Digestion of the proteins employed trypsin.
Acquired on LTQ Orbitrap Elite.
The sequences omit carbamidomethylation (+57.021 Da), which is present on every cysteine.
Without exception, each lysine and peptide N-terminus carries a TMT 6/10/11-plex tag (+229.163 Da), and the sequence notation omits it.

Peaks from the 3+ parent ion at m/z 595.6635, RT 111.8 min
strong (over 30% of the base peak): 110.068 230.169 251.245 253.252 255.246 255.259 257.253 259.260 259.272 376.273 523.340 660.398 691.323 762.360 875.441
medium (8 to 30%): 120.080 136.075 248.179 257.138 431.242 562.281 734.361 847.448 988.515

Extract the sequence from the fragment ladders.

From precursor m/z 595.6635 and charge 3+, the neutral mass comes to 1783.969 Da.

y series | from C-terminus | start H2O + H+ (19.018):
y1 376.273: +357.255 = K(+229.16)
y2 523.340: +147.067 = F
y3 660.398: +137.058 = H
End of the y ladder to MH+: 1124.58 = unidentified residues

b series (read from the N-terminus; start 1.007, a proton):
b2 431.242: +430.235 = possibly N + S, after taking off the terminal +229.16 (order not shown)
b3 562.281: +131.039 = M
b4 691.323: +129.042 = E
b5 762.360: +71.037 = A
b6 875.441: +113.081 = L/I

The complement of y 660.398 lies 250.14 from b 875.441: possibly H + L/I (order not shown)

What the steps support is [430.235]MEAL[250.14]HFK; they leave the rest open. Each L may be isoleucine.

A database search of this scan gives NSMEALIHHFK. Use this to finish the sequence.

430.235 = [TMT6plex]-NS (calculated 430.238)
250.14 = IH (calculated 250.143)
Total: 1783.981 Da calculated, 1783.969 Da from the precursor.

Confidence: 99%
Annotated peaks: y1 +K (376.273), y2 +F (523.340), y3 +H (660.398), b2 +NS (431.242), b3 +M (562.281), b4 +E (691.323), b5 +A (762.360), b6 +L (875.441), a5 (734.361), a6 (847.448), F immonium (120.080), whole tag (230.169)